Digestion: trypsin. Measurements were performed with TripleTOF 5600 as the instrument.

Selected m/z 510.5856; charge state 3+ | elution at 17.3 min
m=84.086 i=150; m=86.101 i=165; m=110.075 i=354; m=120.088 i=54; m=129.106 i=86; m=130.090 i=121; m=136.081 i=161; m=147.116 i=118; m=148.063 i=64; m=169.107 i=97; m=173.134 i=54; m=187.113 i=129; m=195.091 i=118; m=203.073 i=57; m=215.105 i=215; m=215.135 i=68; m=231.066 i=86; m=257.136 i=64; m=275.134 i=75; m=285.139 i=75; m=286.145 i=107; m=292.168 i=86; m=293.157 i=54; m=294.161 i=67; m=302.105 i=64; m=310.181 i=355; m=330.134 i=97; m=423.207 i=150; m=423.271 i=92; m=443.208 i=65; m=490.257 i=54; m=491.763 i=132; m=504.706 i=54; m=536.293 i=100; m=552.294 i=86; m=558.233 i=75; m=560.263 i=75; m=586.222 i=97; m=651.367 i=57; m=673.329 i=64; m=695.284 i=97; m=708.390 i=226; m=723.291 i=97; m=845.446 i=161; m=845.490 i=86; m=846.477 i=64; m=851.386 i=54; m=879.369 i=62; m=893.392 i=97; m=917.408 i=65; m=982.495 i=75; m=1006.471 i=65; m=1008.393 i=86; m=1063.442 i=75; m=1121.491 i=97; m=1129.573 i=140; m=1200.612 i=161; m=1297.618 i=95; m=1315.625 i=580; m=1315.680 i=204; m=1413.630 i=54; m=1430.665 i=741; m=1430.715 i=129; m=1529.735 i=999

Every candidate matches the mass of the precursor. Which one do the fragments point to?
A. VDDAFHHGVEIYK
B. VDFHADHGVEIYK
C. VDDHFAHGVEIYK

Option A: VDDAFHHGVEIYK.

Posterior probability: 0.99
Identified fragments:
- 147.116: y1
- 215.105: b2
- 310.181: y2
- 330.134: b3
- 491.763: y8^2+
- 552.294: y4
- 651.367: y5
- 708.390: y6
- 845.446: y7
- 879.369: b8
- 982.495: y8
- 1129.573: y9
- 1200.612: y10
- 1297.618: y11-H2O
- 1315.625: y11
- 1413.630: y12-NH3
- 1430.665: y12
- 1529.735: precursor